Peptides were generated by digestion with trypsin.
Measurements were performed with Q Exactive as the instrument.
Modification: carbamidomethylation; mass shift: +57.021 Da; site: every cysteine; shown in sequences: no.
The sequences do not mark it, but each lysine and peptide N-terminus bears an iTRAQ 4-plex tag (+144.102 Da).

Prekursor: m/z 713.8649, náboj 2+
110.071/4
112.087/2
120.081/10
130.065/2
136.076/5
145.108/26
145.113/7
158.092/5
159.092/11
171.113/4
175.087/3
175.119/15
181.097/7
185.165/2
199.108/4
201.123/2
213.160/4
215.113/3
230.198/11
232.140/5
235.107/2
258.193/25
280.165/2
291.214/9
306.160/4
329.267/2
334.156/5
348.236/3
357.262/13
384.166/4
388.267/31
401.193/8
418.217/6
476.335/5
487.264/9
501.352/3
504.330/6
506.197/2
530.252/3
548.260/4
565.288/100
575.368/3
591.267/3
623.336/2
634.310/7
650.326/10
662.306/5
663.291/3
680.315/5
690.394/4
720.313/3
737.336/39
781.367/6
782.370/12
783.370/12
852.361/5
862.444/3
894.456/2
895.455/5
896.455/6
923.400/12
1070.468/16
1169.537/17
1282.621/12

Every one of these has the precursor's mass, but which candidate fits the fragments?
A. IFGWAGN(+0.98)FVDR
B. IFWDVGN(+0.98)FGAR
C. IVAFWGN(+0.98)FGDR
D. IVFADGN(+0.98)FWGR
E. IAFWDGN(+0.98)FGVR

Select D (IVFADGN(+0.98)FWGR). The b and y ion matches total 3 for A, 4 for B, 7 for C, 16 for D and 4 for E.

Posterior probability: 99%
Fragment assignments: 175.12 y_1 +R; 232.14 y_2 +G; 418.22 y_3 +W; 565.29 y_4 +F; 680.32 y_5 +N(+0.98); 737.34 y_6 +G; 852.36 y_7 +D; 923.40 y_8 +A; 1070.47 y_9 +F; 1169.54 y_10 +V; 258.19 b_1 +I; 357.26 b_2 +V; 504.33 b_3 +F; 575.37 b_4 +A; 690.39 b_5 +D; 862.44 b_7 +GN(+0.98); 158.09 y_1-NH3; 215.11 y_2-NH3; 401.19 y_3-NH3; 548.26 y_4-NH3; 663.29 y_5-NH3; 720.31 y_6-NH3; 230.20 a_1; 329.27 a_2; 476.34 a_3; 306.16 int FW-CO; 334.16 int FW; 112.09 imm. R-NH3; 120.08 imm. F; 159.09 imm. W; 145.11 intact tag